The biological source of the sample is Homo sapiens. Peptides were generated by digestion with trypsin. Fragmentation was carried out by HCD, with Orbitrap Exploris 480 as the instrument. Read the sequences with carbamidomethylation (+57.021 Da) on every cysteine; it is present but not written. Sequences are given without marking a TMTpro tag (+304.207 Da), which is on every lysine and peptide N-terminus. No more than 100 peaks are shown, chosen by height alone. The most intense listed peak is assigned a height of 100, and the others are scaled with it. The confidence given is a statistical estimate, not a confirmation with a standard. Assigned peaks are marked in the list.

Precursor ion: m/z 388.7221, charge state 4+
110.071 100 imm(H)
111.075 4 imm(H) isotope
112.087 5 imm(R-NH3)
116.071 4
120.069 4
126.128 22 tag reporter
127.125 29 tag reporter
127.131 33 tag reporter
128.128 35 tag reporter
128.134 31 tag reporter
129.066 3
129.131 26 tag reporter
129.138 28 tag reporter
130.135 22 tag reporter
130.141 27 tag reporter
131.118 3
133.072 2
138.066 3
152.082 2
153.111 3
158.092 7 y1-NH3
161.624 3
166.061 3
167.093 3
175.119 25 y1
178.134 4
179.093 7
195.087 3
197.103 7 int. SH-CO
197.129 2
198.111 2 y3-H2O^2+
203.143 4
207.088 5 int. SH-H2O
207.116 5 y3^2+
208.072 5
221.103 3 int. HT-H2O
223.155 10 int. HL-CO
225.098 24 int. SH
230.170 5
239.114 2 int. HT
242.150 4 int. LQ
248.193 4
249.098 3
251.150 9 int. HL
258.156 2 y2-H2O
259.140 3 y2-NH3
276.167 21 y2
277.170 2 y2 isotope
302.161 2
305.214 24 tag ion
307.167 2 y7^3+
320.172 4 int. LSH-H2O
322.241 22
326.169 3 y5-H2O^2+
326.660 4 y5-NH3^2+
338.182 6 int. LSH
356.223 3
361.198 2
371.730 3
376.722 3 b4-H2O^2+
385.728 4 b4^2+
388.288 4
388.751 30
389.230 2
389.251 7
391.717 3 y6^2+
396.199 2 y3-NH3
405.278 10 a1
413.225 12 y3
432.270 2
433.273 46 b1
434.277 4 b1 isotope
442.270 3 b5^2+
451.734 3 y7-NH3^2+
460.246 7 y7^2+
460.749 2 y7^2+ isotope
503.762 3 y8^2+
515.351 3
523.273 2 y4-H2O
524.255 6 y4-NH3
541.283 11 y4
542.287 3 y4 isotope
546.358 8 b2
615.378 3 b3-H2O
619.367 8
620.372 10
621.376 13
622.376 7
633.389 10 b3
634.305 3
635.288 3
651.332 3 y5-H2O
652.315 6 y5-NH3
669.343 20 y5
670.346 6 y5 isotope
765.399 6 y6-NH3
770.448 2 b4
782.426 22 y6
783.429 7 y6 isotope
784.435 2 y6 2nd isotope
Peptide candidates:
1. QLSHLQQHTR, very high, 99%
Modifications: only the fixed ones
Molecular formula: C60[13C]7H111N21[15N]2O19
Theoretical neutral mass: 1550.8602 Da
Mass error: -0.6 ppm
Explained intensity: 79%
Bond coverage: 9 of 9
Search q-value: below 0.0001